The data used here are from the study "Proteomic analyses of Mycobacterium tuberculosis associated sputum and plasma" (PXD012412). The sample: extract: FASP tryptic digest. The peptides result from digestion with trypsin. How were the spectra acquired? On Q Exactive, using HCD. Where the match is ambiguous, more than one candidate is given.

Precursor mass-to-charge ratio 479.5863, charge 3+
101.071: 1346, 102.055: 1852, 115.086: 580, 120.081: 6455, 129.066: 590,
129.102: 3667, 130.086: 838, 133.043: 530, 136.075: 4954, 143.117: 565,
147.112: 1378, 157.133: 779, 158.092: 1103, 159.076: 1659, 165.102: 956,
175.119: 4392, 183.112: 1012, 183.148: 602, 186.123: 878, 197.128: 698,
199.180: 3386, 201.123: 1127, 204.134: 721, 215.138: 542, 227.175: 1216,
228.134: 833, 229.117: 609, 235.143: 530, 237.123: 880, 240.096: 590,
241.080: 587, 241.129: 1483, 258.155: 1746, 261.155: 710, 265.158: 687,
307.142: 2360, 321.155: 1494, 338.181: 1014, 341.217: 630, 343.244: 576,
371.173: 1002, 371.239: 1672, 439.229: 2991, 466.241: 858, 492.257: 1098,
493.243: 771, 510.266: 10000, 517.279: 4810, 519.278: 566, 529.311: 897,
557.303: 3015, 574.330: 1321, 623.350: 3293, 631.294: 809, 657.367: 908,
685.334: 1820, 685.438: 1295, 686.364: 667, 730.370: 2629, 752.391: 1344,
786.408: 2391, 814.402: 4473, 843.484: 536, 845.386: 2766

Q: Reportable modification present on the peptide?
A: Yes; carbamidomethylation on E4.

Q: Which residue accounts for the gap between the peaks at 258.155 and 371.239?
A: Observed 113.084, residue mass 113.084, matched to leucine or isoleucine (L/I).

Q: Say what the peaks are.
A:
  510.266 y4
  136.075 Y immonium
  814.402 b6
  175.119 y1
  623.350 y5
  557.303 b4
  439.229 y3
  786.408 a6
  102.055 E immonium
  258.155 b2
  371.239 b3
  321.155 y2-NH3
  241.129 b2-NH3
  101.071 Q immonium
  752.391 y6
  158.092 y1-NH3
  492.257 y4-H2O
  338.181 y2
  529.311 a4
  186.123 b3^2
  493.243 y4-NH3
  343.244 a3

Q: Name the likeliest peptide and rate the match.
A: TRLE[Carbamidomethyl]QEIATYR
Match probability: 90%

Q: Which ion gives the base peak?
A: The m/z 510.266 peak is y4, meaning the last 4 residues (ATYR), charge 1+.

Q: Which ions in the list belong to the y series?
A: y1, y2, y3, y4, y5 and y6.

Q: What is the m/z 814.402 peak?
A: The signal at m/z 814.402 is annotated b6: the first 6 residues (TRLEQE), charge 1+.